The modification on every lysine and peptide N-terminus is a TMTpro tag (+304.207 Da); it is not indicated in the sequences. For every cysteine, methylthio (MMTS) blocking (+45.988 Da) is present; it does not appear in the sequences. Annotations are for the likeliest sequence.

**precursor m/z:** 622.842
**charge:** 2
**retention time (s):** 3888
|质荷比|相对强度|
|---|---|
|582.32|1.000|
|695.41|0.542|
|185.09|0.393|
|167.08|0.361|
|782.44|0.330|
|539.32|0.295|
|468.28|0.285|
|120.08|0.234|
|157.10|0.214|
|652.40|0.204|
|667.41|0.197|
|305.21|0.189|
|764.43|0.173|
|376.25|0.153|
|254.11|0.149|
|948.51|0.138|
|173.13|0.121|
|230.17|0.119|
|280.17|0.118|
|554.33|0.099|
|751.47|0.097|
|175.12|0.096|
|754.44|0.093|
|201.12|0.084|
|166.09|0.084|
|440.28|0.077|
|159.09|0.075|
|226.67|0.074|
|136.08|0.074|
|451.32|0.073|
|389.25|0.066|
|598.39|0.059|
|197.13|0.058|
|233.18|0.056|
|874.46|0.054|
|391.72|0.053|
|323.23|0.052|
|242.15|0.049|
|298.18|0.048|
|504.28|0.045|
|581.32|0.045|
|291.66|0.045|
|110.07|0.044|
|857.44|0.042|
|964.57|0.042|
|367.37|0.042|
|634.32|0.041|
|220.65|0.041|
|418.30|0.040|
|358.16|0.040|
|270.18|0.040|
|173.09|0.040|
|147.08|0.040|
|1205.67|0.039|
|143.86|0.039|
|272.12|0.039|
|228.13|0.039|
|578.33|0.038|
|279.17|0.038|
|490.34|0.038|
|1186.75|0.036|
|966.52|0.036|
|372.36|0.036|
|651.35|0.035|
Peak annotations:
582.32 b2
695.41 b3
185.09 int. SP
167.08 int. SP-H2O
782.44 b4
468.28 b1
120.08 F immonium
157.10 int. SP-CO
667.41 a3
305.21 cleaved tag
764.43 b4-H2O
254.11 int. SPS-H2O
948.51 b6-H2O
173.13 int. LS-CO
280.17 int. LSP-H2O
554.33 a2
754.44 a4
201.12 int. LS
166.09 y1
440.28 a1
136.08 Y immonium
298.18 int. LSP
272.12 int. SPS
228.13 int. NL
279.17 y2
966.52 b6
Top hit: YNLSPSIF, 0.99
Modifications: only the fixed ones
Molecular formula: C53[13C]7H90N10[15N]2O16
Share of listed intensity explained: 67%
Bonds covered: 6 of 7
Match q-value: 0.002
Protein: Sorbitol dehydrogenase (SORD, Q00796)
Position in protein: 111-118
Species: Homo sapiens
Cleavage: one end was not made by the enzyme

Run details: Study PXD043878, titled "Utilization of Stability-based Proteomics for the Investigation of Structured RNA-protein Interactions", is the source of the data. Species of origin: Homo sapiens. Sample conditions: strain: LNCaP; material: nuclear lysate. Cleavage enzyme: trypsin. Peptides were fragmented with HCD and the spectra were recorded on Orbitrap Exploris 480.